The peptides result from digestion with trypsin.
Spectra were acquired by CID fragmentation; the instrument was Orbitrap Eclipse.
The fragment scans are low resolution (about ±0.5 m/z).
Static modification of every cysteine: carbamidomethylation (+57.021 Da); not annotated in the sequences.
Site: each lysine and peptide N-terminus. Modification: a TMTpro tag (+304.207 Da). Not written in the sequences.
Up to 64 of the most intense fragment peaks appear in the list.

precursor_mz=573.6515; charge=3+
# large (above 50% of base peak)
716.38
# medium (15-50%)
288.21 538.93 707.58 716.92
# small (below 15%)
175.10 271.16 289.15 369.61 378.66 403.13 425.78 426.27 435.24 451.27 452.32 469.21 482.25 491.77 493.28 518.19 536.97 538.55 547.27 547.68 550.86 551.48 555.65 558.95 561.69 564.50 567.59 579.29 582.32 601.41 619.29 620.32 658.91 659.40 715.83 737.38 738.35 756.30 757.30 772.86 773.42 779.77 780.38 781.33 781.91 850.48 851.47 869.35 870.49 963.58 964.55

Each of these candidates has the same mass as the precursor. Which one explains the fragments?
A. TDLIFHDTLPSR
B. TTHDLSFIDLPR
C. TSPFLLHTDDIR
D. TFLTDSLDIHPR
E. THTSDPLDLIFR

Answer: C
Ion matches (b and y): 2 for A, 3 for B, 19 for C, 2 for D and 4 for E.

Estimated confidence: almost certain, 99%
Ion assignments:
- y2+, 288.21
- y6++, 378.66
- b7++, 550.86
- y5+, 619.29
- y5+ isotope, 620.32
- b9++, 658.91
- b10-H2O++, 707.58
- b10++, 716.38
- b4+, 737.38
- y6+, 756.30
- y6+ isotope, 757.30
- b5+, 850.48
- y7+, 869.35
- y7+ isotope, 870.49
- b6+, 963.58